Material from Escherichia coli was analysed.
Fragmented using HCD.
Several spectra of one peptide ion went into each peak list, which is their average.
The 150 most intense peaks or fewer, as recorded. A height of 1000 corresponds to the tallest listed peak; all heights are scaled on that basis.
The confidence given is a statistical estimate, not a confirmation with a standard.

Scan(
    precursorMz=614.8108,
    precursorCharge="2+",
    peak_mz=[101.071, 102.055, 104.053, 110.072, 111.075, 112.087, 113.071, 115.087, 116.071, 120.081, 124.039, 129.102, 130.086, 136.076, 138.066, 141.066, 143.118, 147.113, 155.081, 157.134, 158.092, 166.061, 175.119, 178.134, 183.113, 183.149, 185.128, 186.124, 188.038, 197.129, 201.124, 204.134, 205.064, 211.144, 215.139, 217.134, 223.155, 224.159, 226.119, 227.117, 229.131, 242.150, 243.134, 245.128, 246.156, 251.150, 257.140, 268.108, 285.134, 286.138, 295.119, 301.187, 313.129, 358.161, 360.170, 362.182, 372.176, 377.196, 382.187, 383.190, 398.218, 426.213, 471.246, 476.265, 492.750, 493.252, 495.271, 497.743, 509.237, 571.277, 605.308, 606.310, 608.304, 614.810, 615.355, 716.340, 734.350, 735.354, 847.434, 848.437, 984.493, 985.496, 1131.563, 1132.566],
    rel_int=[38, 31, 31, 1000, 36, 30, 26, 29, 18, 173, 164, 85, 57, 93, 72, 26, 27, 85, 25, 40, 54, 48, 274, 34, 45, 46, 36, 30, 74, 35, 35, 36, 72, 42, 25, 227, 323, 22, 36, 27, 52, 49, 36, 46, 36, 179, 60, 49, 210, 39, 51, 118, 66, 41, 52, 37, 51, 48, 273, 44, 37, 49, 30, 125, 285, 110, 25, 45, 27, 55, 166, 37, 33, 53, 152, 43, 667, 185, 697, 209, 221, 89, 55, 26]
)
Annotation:
102.055 imm. E
104.053 imm. M
110.072 imm. H
111.075 imm. H M+1
112.087 imm. R-NH3
120.081 imm. F
158.092 y_1-NH3
175.119 y_1
215.139 int(IE-CO)
217.134 a_2
223.155 int(HI-CO)
224.159 int(HI-CO) M+1
227.117 b_2-H2O
229.131 y_2-NH3
243.134 int(IE)
245.128 b_2
246.156 y_2
251.150 int(HI)
257.140 int(FH-CO)
285.134 int(FH)
286.138 int(FH) M+1
358.161 int(EEV)
360.170 y_3-NH3
372.176 int(IEE)
377.196 y_3
382.187 b_3
383.190 b_3 M+1
398.218 int(FHI)
471.246 int(IEEV)
476.265 y_4
492.750 y_8^2
493.252 y_8^2 M+1
495.271 b_4
509.237 int(HIEE)
605.308 y_5
606.310 y_5 M+1
614.810 precursor^2
716.340 y_6-H2O
734.350 y_6
735.354 y_6 M+1
847.434 y_7
848.437 y_7 M+1
984.493 y_8
985.496 y_8 M+1
1131.563 y_9
1132.566 y_9 M+1
Putative peptide: PFHIEEVMAR (prob. 99%)
Mods: none
Chemical formula: C55H85N15O15S
Calculated mass: 1227.6070 Da
Explained intensity: 76%
Bond coverage: 9 of 9
Taxon: Escherichia coli
Stretches of unproven order: none